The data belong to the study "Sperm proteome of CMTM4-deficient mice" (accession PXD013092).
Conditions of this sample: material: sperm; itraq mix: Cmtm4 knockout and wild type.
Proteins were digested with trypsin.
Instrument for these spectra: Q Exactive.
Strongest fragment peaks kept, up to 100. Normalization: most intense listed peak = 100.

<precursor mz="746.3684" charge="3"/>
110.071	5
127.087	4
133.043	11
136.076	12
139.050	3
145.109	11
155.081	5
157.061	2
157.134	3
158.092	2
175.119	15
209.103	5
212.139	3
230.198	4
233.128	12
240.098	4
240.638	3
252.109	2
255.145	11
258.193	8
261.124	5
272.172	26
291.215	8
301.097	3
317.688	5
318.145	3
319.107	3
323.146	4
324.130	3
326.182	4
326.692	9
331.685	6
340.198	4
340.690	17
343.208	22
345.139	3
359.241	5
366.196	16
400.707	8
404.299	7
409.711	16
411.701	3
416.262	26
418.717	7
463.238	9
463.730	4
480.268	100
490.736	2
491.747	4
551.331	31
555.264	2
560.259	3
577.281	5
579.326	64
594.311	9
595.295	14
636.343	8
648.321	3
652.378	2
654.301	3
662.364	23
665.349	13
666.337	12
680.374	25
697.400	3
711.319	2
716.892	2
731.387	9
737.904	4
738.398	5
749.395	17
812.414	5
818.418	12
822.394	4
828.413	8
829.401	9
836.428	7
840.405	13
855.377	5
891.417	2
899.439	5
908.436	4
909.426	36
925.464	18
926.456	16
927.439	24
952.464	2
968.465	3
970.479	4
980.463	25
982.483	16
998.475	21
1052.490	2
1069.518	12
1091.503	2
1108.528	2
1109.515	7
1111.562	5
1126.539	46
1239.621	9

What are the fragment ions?
imm. H 110.07; internal GP-28 127.09; imm. C(cam) 133.04; imm. Y 136.08; whole tag 145.11; internal GP 155.08; y1-17 158.09; y1 175.12; internal HA 209.10; a1 230.20; internal PY-28 233.13; y4(2+) 240.64; internal NH 252.11; y2-17 255.15; b1 258.19; internal PY 261.12; y2 272.17; internal C[+57.0215]SA-18 301.10; internal GPY 318.15; internal C[+57.0215]SA 319.11; internal ANH 323.15; y3-17 326.18; y3 343.21; b2 359.24; b3 416.26; y8(2+) 463.24; y4 480.27; y9(2+) 491.75; a4 551.33; y11-17(2+) 555.26; y5-17 577.28; b4 579.33; y5 594.31; y6-17 648.32; a5 652.38; internal PYANHA 654.30; b5-18 662.36; y6 665.35; b5 680.37; a6 812.41; b6-18 822.39; y7 828.41; b6 840.41; a7 899.44; y8-17 908.44; b7-18 909.43; y8 925.46; b7 927.44; a8 970.48; b8-18 980.46; y9 982.48; b8 998.48; y10-17 1052.49; y10 1069.52; y11-18 1108.53; y11-17 1109.52; b9 1111.56; y11 1126.54; y12 1239.62

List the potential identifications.
[+144.1021]-LTGYTC[+57.0215]SAIGSGPYANHAPR
ID confidence: 0.99
Also possible: none

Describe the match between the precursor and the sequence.
Calc. m/z 746.3678, error +0.8 ppm.

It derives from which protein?
Tektin-5 (Tekt5, G5E8A8), residues 482 to 501.